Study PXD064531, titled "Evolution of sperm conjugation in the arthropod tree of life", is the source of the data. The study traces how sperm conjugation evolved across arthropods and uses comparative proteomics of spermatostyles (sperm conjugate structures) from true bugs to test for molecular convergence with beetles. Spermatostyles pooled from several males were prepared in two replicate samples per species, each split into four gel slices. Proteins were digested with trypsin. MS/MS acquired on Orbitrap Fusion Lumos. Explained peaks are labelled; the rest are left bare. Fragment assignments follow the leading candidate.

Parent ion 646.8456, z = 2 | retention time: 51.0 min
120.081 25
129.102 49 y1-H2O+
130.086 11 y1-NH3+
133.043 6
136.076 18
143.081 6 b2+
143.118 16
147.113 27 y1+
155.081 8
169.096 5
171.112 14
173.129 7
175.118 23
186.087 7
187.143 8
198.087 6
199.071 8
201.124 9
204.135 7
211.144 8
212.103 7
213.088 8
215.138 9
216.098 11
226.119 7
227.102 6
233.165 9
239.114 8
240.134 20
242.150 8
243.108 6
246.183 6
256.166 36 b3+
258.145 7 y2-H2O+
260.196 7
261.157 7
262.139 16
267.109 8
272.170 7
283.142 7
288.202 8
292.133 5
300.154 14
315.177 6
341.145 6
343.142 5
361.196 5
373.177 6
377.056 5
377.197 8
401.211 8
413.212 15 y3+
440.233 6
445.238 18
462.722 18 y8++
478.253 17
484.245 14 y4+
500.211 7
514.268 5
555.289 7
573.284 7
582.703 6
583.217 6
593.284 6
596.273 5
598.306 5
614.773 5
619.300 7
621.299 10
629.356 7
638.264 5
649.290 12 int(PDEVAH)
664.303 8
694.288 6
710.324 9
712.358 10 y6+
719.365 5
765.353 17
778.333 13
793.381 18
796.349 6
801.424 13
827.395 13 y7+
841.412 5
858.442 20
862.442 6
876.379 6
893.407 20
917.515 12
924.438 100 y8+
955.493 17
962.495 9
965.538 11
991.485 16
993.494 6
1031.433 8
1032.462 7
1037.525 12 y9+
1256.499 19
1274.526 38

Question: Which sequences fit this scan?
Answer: AAILPDEVAHEK
Confidence in the match: near certain, 99%
Likely also present: AVEVQTATDMAR (2+), giving 171.112: b2+, 175.118: y1+, 300.154: b3+, 377.197: y3+, 664.303: y6+, 765.353: y7+, 893.407: y8+